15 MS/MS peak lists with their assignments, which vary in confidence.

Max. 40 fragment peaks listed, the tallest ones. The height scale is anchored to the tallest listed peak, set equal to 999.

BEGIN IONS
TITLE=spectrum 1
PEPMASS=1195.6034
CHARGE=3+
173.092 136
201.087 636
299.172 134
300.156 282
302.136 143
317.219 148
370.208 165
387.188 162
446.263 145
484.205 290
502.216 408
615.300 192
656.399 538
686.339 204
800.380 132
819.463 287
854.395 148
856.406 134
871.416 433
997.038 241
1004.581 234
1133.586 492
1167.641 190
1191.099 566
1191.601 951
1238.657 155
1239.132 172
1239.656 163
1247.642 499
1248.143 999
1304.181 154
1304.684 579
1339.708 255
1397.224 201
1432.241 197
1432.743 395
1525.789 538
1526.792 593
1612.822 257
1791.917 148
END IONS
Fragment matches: -
Possible sequences: unassigned

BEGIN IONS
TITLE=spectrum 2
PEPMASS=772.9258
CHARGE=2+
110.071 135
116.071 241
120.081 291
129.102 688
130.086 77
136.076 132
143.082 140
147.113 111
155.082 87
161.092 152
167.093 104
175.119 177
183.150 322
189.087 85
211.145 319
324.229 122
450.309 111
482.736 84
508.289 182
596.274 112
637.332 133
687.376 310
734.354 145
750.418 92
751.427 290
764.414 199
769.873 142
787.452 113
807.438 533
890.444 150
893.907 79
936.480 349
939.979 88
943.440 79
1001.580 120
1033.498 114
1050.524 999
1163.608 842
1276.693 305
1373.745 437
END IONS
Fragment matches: -
Possible sequences: unassigned

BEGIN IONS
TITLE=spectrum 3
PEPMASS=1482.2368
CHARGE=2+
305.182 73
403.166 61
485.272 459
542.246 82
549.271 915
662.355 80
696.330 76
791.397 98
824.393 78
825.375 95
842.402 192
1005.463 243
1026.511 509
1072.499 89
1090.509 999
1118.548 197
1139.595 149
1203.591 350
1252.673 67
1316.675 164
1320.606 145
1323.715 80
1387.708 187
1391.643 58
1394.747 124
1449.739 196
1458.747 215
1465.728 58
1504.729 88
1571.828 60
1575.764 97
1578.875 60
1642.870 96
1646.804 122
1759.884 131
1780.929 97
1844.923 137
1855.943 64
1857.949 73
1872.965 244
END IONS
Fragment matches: [(305.182, "y(3)"), (403.166, "internal-PM[+15.9949]SA"), (485.272, "y(5)-CH4SO"), (542.246, "internal-PSDEI"), (549.271, "y(5)"), (662.355, "y(6)"), (696.330, "b(6)-NH3"), (791.397, "y(7)"), (824.393, "b(7)-H2O"), (825.375, "b(7)-NH3"), (842.402, "b(7)"), (1005.463, "b(8)"), (1026.511, "y(10)-CH4SO"), (1072.499, "y(10)-H2O"), (1090.509, "y(10)"), (1118.548, "b(9)"), (1139.595, "y(11)-CH4SO"), (1203.591, "y(11)"), (1252.673, "y(12)-CH4SO"), (1316.675, "y(12)"), (1320.606, "b(11)"), (1323.715, "y(13)-CH4SO"), (1387.708, "y(13)"), (1391.643, "b(12)"), (1394.747, "y(14)-CH4SO"), (1449.739, "precursor-CH4SO²⁺"), (1458.747, "y(14)"), (1504.729, "b(13)"), (1571.828, "y(15)"), (1575.764, "b(14)"), (1578.875, "y(16)-CH4SO"), (1642.870, "y(16)"), (1646.804, "b(15)"), (1759.884, "b(16)"), (1780.929, "y(18)-CH4SO"), (1844.923, "y(18)"), (1855.943, "b(17)-NH3"), (1872.965, "b(17)")]
Possible sequences:
1. NINENKEYISDALAALLPSDEIPM[+15.9949]SAK with an M+1 precursor, near certain, 99%

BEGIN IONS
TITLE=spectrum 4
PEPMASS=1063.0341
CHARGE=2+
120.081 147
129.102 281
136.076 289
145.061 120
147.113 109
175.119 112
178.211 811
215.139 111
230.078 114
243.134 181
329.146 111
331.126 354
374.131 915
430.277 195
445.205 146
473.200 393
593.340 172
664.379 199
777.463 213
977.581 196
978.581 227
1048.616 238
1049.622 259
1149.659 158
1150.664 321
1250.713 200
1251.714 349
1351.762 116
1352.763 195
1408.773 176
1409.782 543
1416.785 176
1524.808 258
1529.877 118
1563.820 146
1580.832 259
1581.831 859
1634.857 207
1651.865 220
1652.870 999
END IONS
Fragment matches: [(136.076, "Y immonium"), (175.119, "y(1)"), (230.078, "internal-GDG"), (331.126, "internal-GDGT"), (430.277, "y(4)"), (593.340, "y(5)"), (664.379, "y(6)"), (777.463, "y(7)"), (977.581, "y(9)"), (978.581, "y(9) iso1"), (1048.616, "y(10)"), (1049.622, "y(10) iso1"), (1149.659, "y(11)"), (1150.664, "y(11) iso1"), (1250.713, "y(12)"), (1251.714, "y(12) iso1"), (1351.762, "y(13)"), (1352.763, "y(13) iso1"), (1408.773, "y(14)"), (1409.782, "y(14) iso1"), (1563.820, "y(16)-NH3"), (1580.832, "y(16)"), (1581.831, "y(16) iso1"), (1634.857, "y(17)-NH3"), (1651.865, "y(17)"), (1652.870, "y(17) iso1")]
Possible sequences:
1. [+42.0106]-TN[+0.9840]DVAGDGTTTATVLAYAIAR with an M+1 precursor, very likely, 90%

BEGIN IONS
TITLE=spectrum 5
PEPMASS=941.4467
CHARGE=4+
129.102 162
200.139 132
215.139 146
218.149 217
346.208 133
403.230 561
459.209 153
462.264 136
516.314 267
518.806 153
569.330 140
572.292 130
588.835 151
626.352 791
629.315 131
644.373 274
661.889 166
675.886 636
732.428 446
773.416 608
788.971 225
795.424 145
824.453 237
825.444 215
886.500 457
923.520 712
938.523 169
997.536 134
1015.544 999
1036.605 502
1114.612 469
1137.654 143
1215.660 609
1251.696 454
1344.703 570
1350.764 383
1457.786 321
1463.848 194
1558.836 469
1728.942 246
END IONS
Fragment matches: -
Possible sequences: none found

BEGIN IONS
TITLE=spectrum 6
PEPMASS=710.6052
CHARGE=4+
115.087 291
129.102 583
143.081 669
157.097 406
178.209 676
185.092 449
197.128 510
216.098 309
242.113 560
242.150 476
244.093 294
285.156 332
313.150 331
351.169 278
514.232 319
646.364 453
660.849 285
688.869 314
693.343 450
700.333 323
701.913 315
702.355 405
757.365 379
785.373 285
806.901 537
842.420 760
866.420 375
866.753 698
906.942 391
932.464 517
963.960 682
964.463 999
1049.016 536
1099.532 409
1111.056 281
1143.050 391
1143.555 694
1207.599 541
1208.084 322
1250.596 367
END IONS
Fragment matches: -
Possible sequences: none found

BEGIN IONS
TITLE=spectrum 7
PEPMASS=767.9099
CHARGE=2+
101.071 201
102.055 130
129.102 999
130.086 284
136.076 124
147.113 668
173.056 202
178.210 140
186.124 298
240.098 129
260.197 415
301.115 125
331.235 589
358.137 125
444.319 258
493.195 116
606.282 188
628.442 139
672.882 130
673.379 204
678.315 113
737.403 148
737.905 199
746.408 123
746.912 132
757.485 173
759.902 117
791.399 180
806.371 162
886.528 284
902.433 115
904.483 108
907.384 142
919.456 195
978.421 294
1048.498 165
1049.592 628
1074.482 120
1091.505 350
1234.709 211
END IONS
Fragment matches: [(102.055, "E immonium"), (129.102, "y(1)-H2O"), (130.086, "y(1)-NH3"), (136.076, "Y immonium"), (147.113, "y(1)"), (186.124, "internal-GK"), (260.197, "y(2)"), (331.235, "y(3)"), (444.319, "y(4)"), (493.195, "internal-YEEA"), (628.442, "y(6)"), (673.379, "y(12)-H2O²⁺"), (757.485, "y(7)"), (886.528, "y(8)"), (1049.592, "y(9)"), (1234.709, "y(11)")]
Possible sequences:
1. [+42.0106]-EQ[+0.9840]GKYEEALIAIK, very likely, 85%
2. another sequence or form, long shot, 15%
Mass error: +8.2 ppm

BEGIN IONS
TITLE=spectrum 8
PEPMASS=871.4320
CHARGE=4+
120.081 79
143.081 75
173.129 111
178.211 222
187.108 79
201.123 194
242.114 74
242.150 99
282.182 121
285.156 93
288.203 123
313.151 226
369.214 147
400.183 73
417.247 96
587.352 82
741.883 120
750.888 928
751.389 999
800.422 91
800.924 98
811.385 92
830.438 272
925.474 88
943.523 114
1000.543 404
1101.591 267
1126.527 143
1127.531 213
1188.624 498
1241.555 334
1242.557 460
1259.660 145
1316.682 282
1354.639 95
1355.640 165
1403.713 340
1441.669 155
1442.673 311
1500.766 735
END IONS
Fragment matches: -
Possible sequences: none found

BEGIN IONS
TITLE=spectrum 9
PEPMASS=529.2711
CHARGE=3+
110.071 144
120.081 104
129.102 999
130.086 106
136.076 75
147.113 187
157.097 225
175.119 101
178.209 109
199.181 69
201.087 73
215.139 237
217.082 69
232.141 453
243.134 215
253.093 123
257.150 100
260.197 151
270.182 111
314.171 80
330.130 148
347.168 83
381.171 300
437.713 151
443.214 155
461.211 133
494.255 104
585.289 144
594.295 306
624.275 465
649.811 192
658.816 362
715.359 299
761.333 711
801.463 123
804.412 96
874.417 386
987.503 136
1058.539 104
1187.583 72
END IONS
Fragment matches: [(110.071, "H immonium"), (129.102, "a(2)"), (136.076, "Y immonium"), (157.097, "b(2)"), (175.119, "y(1)"), (201.087, "internal-EA"), (215.139, "internal-LE-CO"), (232.141, "y(2)"), (243.134, "internal-LE"), (270.182, "b(3)"), (314.171, "internal-EAL"), (330.130, "internal-EEA"), (347.168, "y(3)"), (381.171, "y(6)²⁺"), (437.713, "y(7)²⁺"), (443.214, "internal-LEEA"), (461.211, "y(4)"), (494.255, "y(8)²⁺"), (585.289, "y(10)-H2O²⁺"), (594.295, "y(10)²⁺"), (624.275, "y(5)"), (649.811, "y(11)-H2O²⁺"), (658.816, "y(11)²⁺"), (715.359, "y(12)²⁺"), (761.333, "y(6)"), (874.417, "y(7)"), (987.503, "y(8)"), (1058.539, "y(9)"), (1187.583, "y(10)")]
Possible sequences:
1. GVLEEALLHYNN[+0.9840]GR, near certain, 99%
Mass error: +1.2 ppm

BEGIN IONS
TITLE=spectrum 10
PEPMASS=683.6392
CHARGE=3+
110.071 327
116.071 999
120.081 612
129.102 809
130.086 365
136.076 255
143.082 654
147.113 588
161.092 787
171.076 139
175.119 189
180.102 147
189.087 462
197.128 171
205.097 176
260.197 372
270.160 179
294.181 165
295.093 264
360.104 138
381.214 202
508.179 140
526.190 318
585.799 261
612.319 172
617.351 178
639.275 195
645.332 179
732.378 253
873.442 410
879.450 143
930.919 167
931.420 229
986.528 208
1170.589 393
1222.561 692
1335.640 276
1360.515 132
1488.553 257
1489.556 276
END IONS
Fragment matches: -
Possible sequences: unidentified

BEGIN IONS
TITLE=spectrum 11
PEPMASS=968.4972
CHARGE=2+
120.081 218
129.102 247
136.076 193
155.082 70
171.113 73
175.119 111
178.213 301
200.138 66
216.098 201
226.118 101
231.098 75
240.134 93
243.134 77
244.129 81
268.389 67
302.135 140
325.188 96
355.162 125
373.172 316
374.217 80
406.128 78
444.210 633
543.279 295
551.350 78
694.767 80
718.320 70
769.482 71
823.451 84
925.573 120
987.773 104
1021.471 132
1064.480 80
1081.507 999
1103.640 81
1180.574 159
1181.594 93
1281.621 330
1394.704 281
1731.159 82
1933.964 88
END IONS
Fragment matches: -
Possible sequences: not identified

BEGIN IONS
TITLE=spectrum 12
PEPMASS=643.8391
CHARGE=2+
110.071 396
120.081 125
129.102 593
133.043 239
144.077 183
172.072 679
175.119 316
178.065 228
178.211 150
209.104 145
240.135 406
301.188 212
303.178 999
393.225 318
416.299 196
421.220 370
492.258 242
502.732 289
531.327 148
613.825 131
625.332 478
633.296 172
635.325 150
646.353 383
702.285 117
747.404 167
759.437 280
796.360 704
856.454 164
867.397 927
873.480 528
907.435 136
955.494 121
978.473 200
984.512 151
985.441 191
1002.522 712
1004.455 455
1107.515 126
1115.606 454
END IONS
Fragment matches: [(175.119, "y(1)"), (416.299, "y(3)"), (531.327, "y(4)"), (646.353, "y(5)"), (759.437, "y(6)"), (856.454, "y(7)-NH3"), (873.480, "y(7)"), (984.512, "y(8)-H2O"), (1002.522, "y(8)"), (1115.606, "y(9)")]
Possible sequences:
1. [+42.0106]-QIENIDDKIR with an M+1 precursor, very likely, 90%

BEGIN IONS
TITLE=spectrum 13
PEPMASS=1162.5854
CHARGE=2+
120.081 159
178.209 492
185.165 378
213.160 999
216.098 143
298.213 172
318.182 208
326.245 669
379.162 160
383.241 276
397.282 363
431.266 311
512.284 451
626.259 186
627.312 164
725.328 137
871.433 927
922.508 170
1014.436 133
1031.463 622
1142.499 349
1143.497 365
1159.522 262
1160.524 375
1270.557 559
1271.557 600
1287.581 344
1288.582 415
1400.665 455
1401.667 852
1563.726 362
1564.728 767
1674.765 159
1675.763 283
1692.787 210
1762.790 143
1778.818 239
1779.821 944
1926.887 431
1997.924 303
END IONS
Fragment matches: [(120.081, "F immonium"), (185.165, "a(2)"), (213.160, "b(2)"), (216.098, "internal-SQ"), (298.213, "internal-LIA"), (326.245, "b(3)"), (379.162, "internal-SQY"), (383.241, "y(3)"), (397.282, "b(4)"), (512.284, "y(4)"), (626.259, "internal-PFDEH"), (627.312, "y(5)"), (725.328, "internal-PFDEHV"), (871.433, "y(7)"), (922.508, "b(8)"), (1014.436, "y(8)-NH3"), (1031.463, "y(8)"), (1142.499, "y(9)-NH3"), (1143.497, "y(9)-NH3 iso1"), (1159.522, "y(9)"), (1160.524, "y(9) iso1"), (1270.557, "y(10)-NH3"), (1271.557, "y(10)-NH3 iso1"), (1287.581, "y(10)"), (1288.582, "y(10) iso1"), (1400.665, "y(11)"), (1401.667, "y(11) iso1"), (1563.726, "y(12)"), (1564.728, "y(12) iso1"), (1674.765, "y(13)-NH3"), (1675.763, "y(13)-NH3 iso1"), (1778.818, "y(14)"), (1779.821, "y(14) iso1")]
Possible sequences:
1. VLIAFSQYLQQC[+57.0215]PFDEHVK with an M+2 precursor, very likely, 85%
2. VLIAFSQYLQ[+0.9840]QC[+57.0215]PFDEHVK with an M+1 precursor, long shot, 5%
3. VLIAFSQYLQQ[+0.9840]C[+57.0215]PFDEHVK with an M+1 precursor, long shot, 5%
The extra dalton could be deamidation or an isotope peak.

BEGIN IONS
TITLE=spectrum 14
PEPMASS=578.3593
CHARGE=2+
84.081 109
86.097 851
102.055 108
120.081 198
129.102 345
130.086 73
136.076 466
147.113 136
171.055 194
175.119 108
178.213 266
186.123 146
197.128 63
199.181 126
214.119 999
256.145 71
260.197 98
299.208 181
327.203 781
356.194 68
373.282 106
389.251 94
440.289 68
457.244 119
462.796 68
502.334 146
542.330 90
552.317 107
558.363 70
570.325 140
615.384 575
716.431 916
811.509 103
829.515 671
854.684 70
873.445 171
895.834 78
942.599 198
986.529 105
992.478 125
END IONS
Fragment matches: [(84.081, "K-NH3 immonium"), (86.097, "L/I immonium"), (129.102, "y(1)-H2O"), (130.086, "y(1)-NH3"), (147.113, "y(1)"), (260.197, "y(2)"), (373.282, "y(3)"), (462.796, "y(10)-H2O²⁺"), (558.363, "y(6)"), (615.384, "y(7)"), (716.431, "y(8)"), (811.509, "y(9)-H2O"), (829.515, "y(9)"), (942.599, "y(10)")]
Possible sequences:
1. [+42.0106]-GIILTGGGALLK with an M+1 precursor, very likely, 90%

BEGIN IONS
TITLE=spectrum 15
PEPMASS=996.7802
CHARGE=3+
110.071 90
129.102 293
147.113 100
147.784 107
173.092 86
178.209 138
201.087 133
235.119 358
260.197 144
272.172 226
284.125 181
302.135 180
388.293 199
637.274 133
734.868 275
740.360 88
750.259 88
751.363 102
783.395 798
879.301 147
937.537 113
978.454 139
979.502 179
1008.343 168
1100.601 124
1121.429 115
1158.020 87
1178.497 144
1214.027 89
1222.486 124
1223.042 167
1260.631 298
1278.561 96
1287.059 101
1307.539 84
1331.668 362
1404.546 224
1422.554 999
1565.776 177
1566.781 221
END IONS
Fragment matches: [(110.071, "H immonium"), (129.102, "y(1)-H2O"), (147.113, "y(1)"), (173.092, "a(2)"), (201.087, "b(2)"), (235.119, "internal-PH"), (260.197, "y(2)"), (284.125, "b(3)-H2O"), (302.135, "b(3)"), (388.293, "y(3)"), (734.868, "y(12)²⁺"), (783.395, "y(13)²⁺"), (937.537, "y(8)"), (1100.601, "y(9)"), (1158.020, "y(19)²⁺"), (1214.027, "y(20)-NH3²⁺"), (1260.631, "y(10)"), (1287.059, "y(21)²⁺"), (1331.668, "y(11)"), (1404.546, "b(12)-H2O"), (1422.554, "b(12)"), (1565.776, "y(13)"), (1566.781, "y(13) iso1")]
Possible sequences:
1. EATLEEC[+57.0215]C[+57.0215]AKDDPHAC[+57.0215]YSTVFDKLK with an M+1 precursor, near certain, 99%

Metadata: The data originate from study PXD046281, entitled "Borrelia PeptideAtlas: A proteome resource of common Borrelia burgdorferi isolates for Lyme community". Sampled organism(s): Borreliella burgdorferi. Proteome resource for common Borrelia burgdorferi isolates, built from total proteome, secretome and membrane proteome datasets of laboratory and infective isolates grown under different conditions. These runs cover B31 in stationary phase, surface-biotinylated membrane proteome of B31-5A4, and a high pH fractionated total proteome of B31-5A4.